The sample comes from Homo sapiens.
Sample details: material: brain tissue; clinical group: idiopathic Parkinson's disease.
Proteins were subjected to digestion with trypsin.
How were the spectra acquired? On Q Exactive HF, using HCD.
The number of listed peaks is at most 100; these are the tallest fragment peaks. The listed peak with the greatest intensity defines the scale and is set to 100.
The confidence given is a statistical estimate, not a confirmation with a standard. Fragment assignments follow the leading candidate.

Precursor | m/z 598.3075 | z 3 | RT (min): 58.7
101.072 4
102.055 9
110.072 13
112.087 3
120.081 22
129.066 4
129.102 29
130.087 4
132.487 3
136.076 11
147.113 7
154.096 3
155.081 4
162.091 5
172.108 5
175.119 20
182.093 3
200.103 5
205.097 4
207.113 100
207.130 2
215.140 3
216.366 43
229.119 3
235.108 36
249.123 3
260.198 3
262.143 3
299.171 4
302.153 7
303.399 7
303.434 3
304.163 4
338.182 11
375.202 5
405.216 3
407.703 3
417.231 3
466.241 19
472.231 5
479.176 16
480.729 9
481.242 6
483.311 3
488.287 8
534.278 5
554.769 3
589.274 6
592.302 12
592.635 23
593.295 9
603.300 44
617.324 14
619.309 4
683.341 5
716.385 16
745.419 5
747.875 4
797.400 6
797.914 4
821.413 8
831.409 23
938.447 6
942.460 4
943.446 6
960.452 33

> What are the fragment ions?
y(1) +R	175.12
y(2) +E	304.16
y(3) +A	375.20
y(4) +L	488.29
y(5) +E	617.32
y(6) +K	745.42
y(10)++	619.31
y(11)++ +K	683.34
y(12)++ +E	747.88
y(13)++ +V	797.40
b(2) +QA	200.10
b(3) +V	299.17
b(8)++	481.24
b(2)-H2O	182.09
b(7)-H2O++	407.70
b(8)-H2O	943.45
b(8)-H2O++	472.23
a(1)	101.07
a(2)	172.11
p-H2O+++	592.30
p-NH3+++	592.64
internal EKF	405.22
immonium E	102.06
immonium R-NH3	112.09
immonium F	120.08

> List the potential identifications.
1. QAVEKFEESKELAER, probability 0.99
Likely interfering peptide: SFEDIHQYR, charge 2, m/z 597.78; its peaks: b(2) 235.11, y(2) 338.18, y(3) 466.24, b(4) 479.18, y(4) 603.30, y(5) 716.39, y(6) 831.41, y(7) 960.45